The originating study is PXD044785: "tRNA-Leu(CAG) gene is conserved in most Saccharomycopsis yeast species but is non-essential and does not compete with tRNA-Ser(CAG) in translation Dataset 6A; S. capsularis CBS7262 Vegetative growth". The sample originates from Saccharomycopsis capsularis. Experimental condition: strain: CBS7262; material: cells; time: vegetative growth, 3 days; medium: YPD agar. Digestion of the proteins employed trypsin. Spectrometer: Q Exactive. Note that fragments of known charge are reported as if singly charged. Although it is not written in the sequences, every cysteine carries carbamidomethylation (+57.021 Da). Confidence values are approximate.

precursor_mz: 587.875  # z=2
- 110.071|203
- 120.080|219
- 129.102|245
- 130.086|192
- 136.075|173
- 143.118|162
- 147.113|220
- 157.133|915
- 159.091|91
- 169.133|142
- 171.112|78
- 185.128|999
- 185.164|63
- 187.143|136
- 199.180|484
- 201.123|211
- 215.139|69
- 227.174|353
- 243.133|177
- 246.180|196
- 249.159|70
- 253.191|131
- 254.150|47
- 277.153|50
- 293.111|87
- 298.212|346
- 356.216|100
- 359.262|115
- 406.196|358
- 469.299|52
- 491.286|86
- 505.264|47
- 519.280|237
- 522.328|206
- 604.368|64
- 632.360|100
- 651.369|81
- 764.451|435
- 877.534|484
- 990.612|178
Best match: ALILLEYIVK 0.99
PTMs: none
Intensity explained: 80%
Bond coverage: 8 of 9
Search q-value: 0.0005
Protein match: Ent3 protein (DASC09_011480, A0AAV5QI43)
Protein positions: 91-100
Order taken from the database: A1-L2
Identified fragments:
- 110.071|203 ?
- 120.080|219 ?
- 129.102|245 y1-H2O
- 130.086|192 y1-NH3
- 136.075|173 imm. Y
- 143.118|162 ?
- 147.113|220 y1
- 157.133|915 a2
- 159.091|91 ?
- 169.133|142 ?
- 171.112|78 ?
- 185.128|999 b2
- 185.164|63 ?
- 187.143|136 ?
- 199.180|484 LI-CO internal
- 201.123|211 ?
- 215.139|69 LE-CO internal
- 227.174|353 LI internal
- 243.133|177 LE internal
- 246.180|196 y2
- 249.159|70 YI-CO internal
- 253.191|131 ?
- 254.150|47 ?
- 277.153|50 YI internal
- 293.111|87 EY internal
- 298.212|346 b3
- 356.216|100 LLE internal
- 359.262|115 y3
- 406.196|358 LEY internal
- 469.299|52 ILLE internal
- 491.286|86 ?
- 505.264|47 EYIV internal
- 519.280|237 LLEY internal
- 522.328|206 y4
- 604.368|64 ?
- 632.360|100 ?
- 651.369|81 y5
- 764.451|435 y6
- 877.534|484 y7
- 990.612|178 y8